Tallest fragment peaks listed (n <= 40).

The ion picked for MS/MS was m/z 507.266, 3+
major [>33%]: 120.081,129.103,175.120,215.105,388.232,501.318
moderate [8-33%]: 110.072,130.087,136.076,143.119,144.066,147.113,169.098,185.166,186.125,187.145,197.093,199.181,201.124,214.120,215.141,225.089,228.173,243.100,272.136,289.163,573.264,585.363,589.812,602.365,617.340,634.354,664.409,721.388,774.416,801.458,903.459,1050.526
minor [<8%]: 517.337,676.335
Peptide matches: {"(ac)-AEVKFEGDTLVNR": "good, 90%"}
Mods: acetylation on the N-terminus
Molecular formula: C66H106N18O23
Calculated monoisotopic mass: 1518.7678 Da
Explained intensity: 60%
Cleavages seen: 10 of 12
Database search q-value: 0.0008
From protein: Green fluorescent protein (GFP, P42212)
Location: 110-122
Organism: Aequorea victoria
Neutral mass: 1518.776 Da
Residues the ladder does not order: A1-E2, G7-D8
Peaks accounted for:
mz,ion
120.081,F immonium
175.120,y1
186.125,int VN-CO
187.145,int TL-CO
214.120,int VN
215.105,a2
215.141,int TL
225.089,b2-H2O
228.173,int VK
243.100,b2
272.136,y2-NH3
289.163,y2
388.232,y3
501.318,y4
589.812,y10^2
602.365,y5
774.416,y7
903.459,y8
1050.526,y9

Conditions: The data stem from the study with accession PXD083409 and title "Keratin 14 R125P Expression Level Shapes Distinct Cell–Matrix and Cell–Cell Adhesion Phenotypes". Species: Homo sapiens. The study asks how the expression level of the dominant keratin 14 R125P mutation, which causes epidermolysis bullosa simplex, reshapes the adhesome and matrisome. Integrin adhesion complexes were isolated from isogenic human keratinocyte lines expressing defined ratios of wild-type and mutant K14 and quantified by label-free spectral-count proteomics. Experimental condition: material: integrin adhesion complexes from keratinocytes; time: 72 h culture; extract: DTBP-crosslinked integrin adhesion complex isolation, in-gel trypsin digestion. Cleaved with trypsin. Measurements were performed with Q Exactive HF as the instrument.